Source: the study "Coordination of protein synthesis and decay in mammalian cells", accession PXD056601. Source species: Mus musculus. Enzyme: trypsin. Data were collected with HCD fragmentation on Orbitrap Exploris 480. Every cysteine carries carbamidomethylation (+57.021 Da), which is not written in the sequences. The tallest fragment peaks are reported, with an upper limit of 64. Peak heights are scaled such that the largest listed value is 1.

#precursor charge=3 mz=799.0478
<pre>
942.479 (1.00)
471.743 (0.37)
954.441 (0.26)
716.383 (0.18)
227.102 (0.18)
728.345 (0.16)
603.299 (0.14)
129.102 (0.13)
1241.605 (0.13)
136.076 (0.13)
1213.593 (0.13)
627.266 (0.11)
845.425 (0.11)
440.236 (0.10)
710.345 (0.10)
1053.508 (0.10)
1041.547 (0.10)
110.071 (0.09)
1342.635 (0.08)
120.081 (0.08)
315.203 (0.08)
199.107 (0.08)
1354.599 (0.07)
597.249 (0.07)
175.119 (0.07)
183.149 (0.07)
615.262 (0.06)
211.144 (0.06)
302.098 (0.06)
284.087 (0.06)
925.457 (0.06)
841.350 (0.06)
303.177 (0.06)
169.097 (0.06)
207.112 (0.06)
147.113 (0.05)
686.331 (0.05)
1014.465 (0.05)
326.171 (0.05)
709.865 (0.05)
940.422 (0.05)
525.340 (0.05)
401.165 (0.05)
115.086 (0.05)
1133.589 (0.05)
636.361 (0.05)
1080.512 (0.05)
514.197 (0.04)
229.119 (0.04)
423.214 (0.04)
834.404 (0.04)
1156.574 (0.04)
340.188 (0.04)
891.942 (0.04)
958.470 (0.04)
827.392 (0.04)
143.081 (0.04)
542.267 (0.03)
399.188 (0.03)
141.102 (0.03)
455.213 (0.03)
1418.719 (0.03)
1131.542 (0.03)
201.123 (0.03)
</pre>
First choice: IPATEDTPEVEGDVPELYHQR, probability 99%
PTMs: none; Elemental formula: C104H159N27O38; Theoretical neutral mass: 2394.1339 Da; Precursor mass error: -5.2 ppm; Explained intensity: 73%; Backbone bonds with an ion: 14 of 20; Source protein: KIF-binding protein (Kifbp, Q6ZPU9); Residues: 282-302; Taxon: Mus musculus; Neutral mass: 2394.122 Da; Residues the ladder does not order: I1-P2, A3-T7, P8-E9
Fragment assignments: 110.07 = H immonium, 136.08 = Y immonium, 141.10 = PA-CO internal, 169.10 = PA internal, 175.12 = y1, 183.15 = a2, 199.11 = TP internal, 201.12 = EV-CO internal, 211.14 = b2, 227.10 = PE internal, 229.12 = EV internal, 284.09 = EGD-H2O internal, 302.10 = EGD internal, 303.18 = y2, 326.17 = PEV internal, 340.19 = PEL internal, 399.19 = PATE internal, 401.17 = VEGD internal, 423.21 = y6^2, 440.24 = y3, 455.21 = PEVE internal, 471.74 = y7^2, 603.30 = y4, 615.26 = PATEDT internal, 716.38 = y5, 728.35 = b7, 834.40 = y14^2, 845.43 = y6, 925.46 = y7-NH3, 942.48 = y7, 954.44 = b9, 1041.55 = y8, 1053.51 = b10, 1156.57 = y9, 1213.59 = y10, 1342.64 = y11, 1354.60 = b13